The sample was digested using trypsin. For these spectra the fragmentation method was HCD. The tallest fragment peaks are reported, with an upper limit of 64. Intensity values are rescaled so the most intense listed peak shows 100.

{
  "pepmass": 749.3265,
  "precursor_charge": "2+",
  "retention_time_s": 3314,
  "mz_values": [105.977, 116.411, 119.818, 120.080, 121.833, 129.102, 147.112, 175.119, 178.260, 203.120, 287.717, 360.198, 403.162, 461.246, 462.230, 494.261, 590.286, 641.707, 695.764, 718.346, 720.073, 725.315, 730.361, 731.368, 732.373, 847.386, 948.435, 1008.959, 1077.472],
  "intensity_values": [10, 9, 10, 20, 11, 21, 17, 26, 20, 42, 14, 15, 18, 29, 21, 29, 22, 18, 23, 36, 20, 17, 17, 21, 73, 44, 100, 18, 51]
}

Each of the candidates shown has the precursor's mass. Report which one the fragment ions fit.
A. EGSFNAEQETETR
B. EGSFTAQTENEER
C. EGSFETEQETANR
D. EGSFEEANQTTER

C, i.e. EGSFETEQETANR. Count of matched b and y ions: 2 for A, 2 for B, 8 for C and 3 for D.

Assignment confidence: 99%
Matched peaks: y1 at 175.119; y3 at 360.198; y4 at 461.246; y5 at 590.286; y6 at 718.346; y7 at 847.386; y8 at 948.435; y9 at 1077.472; b4-18 at 403.162; immonium F at 120.080